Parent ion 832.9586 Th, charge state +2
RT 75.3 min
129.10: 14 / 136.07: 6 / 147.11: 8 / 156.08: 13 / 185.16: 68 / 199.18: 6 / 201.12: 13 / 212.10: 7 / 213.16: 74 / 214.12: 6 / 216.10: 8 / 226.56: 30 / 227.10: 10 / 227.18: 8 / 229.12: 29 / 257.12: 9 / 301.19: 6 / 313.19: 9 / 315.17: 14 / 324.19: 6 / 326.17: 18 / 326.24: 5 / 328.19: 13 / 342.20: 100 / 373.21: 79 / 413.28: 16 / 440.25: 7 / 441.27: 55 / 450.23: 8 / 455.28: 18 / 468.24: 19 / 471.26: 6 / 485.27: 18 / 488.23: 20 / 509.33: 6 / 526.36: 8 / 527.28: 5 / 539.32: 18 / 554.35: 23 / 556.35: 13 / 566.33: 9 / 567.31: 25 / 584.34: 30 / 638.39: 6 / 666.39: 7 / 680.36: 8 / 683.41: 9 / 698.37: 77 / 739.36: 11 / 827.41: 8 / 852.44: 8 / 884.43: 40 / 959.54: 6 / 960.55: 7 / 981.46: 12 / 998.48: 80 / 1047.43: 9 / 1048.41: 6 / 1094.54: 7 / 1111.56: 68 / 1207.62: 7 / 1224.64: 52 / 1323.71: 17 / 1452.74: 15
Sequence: LVEVLINGEPIDPEK
Confidence in the match: secure
Modifications: none; Calculated monoisotopic mass: 1663.9033 Da; Matched intensity: 73%; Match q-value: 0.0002; Source protein: 5'-nucleotidase/2',3'-cyclic phosphodiesterase-like hydrolase (Ferpe_0915, H9UBY3); Protein positions: 434-448; Species: Fervidobacterium pennivorans; Stretches of unproven order: L1-V2, P10-I11, P13-E14
Interpreted peaks: 342.20 b3 | 998.48 y9 | 373.21 y3 | 698.37 y6 | 213.16 b2 | 185.16 a2 | 1111.56 y10 | 441.27 b4 | 1224.64 y11 | 884.43 y8 | 229.12 int(VE) | 554.35 b5 | 488.23 y4 | 326.17 int(PID) | 455.28 int(EVLI) | 1323.71 y12 | 413.28 a4 | 129.10 y1-H2O | 328.19 int(VEV) | 201.12 int(VE-CO) | 981.46 y9-NH3 | 227.10 int(EP) | 526.36 a5 | 680.36 y6-H2O | 147.11 y1 | 827.41 y7 | 227.18 int(LI) | 1207.62 y11-NH3 | 1094.54 y10-NH3 | 324.19 b3-H2O | 199.18 int(LI-CO) | 326.24 int(VLI)

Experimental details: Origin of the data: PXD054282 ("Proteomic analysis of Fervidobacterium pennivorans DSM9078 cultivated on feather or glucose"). In terms of species, the sample is from Fervidobacterium pennivorans DSM 9078. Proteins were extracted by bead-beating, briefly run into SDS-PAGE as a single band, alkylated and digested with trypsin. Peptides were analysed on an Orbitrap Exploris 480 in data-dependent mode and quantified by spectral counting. Conditions of this sample: strain: DSM 9078; genome: CP003260. The sample was digested using trypsin. MS instrument: Orbitrap Exploris 480.